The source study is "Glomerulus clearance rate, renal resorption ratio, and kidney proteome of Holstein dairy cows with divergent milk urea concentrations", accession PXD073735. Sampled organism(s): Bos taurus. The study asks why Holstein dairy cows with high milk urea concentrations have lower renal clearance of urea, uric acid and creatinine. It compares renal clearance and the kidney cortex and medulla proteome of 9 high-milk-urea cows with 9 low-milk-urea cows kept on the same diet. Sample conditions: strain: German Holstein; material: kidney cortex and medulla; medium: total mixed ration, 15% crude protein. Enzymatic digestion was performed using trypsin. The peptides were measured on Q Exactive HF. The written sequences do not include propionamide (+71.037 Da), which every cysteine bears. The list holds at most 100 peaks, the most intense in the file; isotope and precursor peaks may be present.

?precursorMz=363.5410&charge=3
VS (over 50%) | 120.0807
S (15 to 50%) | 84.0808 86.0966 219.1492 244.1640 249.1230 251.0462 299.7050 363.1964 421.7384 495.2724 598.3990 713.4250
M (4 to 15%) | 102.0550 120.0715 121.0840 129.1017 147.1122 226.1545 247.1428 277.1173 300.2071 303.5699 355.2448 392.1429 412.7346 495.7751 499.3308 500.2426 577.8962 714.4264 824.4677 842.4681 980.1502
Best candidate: VFEDVRVPK
Assignment confidence: almost certain
Competing matches: none close
Molecular formula: C50H81N13O14
Monoisotopic mass: 1087.6026 Da
Backbone bonds with an ion: 7 of 8
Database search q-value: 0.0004
Protein: Medium-chain specific acyl-CoA dehydrogenase, mitochondrial (ACADM, Q3SZB4)
Residues: 251-259
Taxon: Bos taurus
Precursor neutral mass: 1087.601 Da
Termini: one end was not made by the enzyme
Labelled peaks: 120.0807 [F immonium]; 219.1492 [a2]; 84.0808 [K-17 immonium]; 713.4250 [y6]; 249.1230 [int FE-28]; 598.3990 [y5]; 495.2724 [y8(2+)]; 421.7384 [y7(2+)]; 244.1640 [y2]; 299.7050 [y5(2+)]; 129.1017 [y1-18]; 842.4681 [y7]; 714.4264 [y6+i]; 102.0550 [E immonium]; 300.2071 [y5(2+)+i]; 226.1545 [y2-18]; 147.1122 [y1]; 412.7346 [y7-18(2+)]; 495.7751 [y8(2+)+i]; 121.0840 [F immonium+i]; 277.1173 [int FE]; 355.2448 [int VRV]; 392.1429 [int FED]; 499.3308 [y4]; 500.2426 [int EDVR]; 247.1428 [b2]